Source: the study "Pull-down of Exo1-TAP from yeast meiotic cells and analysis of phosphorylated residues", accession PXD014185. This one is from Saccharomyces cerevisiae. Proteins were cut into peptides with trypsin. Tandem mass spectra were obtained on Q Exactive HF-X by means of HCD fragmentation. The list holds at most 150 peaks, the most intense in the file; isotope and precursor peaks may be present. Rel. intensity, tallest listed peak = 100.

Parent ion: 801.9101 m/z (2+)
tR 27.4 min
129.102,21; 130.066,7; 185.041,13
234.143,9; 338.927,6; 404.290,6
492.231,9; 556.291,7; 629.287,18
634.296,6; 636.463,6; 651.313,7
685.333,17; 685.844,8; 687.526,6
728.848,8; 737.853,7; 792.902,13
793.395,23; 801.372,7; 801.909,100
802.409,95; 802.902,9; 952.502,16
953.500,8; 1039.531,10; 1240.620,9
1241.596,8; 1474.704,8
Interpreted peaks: y1-H2O = 129.102 | y2 = 234.143 | y4 = 492.231 | b10 2+ = 556.291 | y5 = 629.287 | b6 = 651.313 | b12 2+ = 685.333 | b13 2+ = 728.848 | y13 2+ = 737.853 | p-H2O 2+ = 792.902 | p-NH3 2+ = 793.395 | y8 = 952.502 | y8 iso1 = 953.500 | y9 = 1039.531 | b11 = 1240.620 | y13 = 1474.704
Candidate peptides:
- KSFNSSPILHEESK (firm)
Modified residues: none
Formula: C70H111N19O24
Share of listed intensity explained: 41%
Source protein: Exodeoxyribonuclease 1 (EXO1, P39875)
Protein positions: 659-672
Protein's organism: Saccharomyces cerevisiae
Measured neutral mass: 1601.806 Da
Residues whose order the peaks leave open: S2-S5, P7-L9